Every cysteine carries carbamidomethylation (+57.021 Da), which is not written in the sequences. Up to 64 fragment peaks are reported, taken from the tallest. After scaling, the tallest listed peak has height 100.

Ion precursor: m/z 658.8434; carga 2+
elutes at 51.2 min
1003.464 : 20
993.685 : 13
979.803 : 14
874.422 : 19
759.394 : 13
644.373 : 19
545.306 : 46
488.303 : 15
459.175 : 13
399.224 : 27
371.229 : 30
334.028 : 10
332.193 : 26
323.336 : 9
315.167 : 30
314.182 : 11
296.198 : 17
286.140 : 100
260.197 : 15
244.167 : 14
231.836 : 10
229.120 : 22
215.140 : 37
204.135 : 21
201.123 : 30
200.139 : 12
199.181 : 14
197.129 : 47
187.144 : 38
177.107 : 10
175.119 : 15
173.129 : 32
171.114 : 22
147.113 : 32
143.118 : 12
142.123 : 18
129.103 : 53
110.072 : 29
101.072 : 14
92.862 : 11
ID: ITVEDDVGGVQGK (prob. 99%)
Modifications: none | Formula: C55H93N15O22 | Theoretical neutral mass: 1315.6620 Da | Bonds covered: 9 of 12 | From protein: RAD51-associated protein 1 (RAD51AP1, Q96B01) | Organism: Homo sapiens | Neutral mass: 1315.672 Da | Order taken from the database: I1-T2, G8-V10
Ion assignments:
101.072: imm(Q)
129.103: y1-H2O
147.113: y1
187.144: a2
197.129: b2-H2O
204.135: y2
215.140: b2
296.198: b3-H2O
314.182: y7-NH3++
315.167: y3-NH3
332.193: y3
459.175: int. VEDD
545.306: y6
644.373: y7
759.394: y8
874.422: y9
1003.464: y10

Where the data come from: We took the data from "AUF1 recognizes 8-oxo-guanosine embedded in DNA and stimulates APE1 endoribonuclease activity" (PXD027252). The sample originates from Homo sapiens. Peptides were generated by digestion with trypsin. Instrument: Q Exactive; fragmentation: HCD.